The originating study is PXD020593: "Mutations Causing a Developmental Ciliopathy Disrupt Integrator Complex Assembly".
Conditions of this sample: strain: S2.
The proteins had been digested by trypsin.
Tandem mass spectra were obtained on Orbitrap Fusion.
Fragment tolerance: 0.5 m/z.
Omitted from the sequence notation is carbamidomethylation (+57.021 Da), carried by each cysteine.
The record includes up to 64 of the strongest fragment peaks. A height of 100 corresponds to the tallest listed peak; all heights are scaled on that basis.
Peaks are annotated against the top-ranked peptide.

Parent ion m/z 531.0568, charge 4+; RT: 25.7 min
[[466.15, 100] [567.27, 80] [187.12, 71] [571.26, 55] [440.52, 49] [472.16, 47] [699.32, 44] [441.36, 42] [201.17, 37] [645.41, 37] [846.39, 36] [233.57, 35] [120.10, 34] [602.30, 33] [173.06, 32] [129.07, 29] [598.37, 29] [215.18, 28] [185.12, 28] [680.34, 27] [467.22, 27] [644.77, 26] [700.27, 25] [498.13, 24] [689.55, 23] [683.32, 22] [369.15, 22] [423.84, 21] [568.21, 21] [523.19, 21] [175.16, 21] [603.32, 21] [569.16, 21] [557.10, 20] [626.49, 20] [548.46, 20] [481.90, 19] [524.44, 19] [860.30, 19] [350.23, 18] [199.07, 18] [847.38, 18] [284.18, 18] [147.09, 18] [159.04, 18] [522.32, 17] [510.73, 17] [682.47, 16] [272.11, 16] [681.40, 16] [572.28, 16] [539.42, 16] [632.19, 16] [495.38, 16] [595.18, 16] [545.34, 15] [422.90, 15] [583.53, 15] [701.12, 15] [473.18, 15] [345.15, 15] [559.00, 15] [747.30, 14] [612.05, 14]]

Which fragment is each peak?
175.16 = y1 | 272.11 = y2 | 369.15 = y3 | 466.15 = y4 | 233.57 = y4²⁺ | 567.27 = y5 | 284.18 = y5²⁺ | 680.34 = y6 | 612.05 = y11²⁺ | 472.16 = b4 | 571.26 = b5 | 699.32 = b6 | 350.23 = b6²⁺ | 467.22 = y4 iso1 | 473.18 = b4 iso1 | 568.21 = y5 iso1 | 572.28 = b5 iso1 | 700.27 = b6 iso1

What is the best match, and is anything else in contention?
RVESVQLSLTSQLITPPPR
Confidence in the match: very high, 99%
Runners-up: -

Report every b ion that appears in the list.
b4, b5 and b6.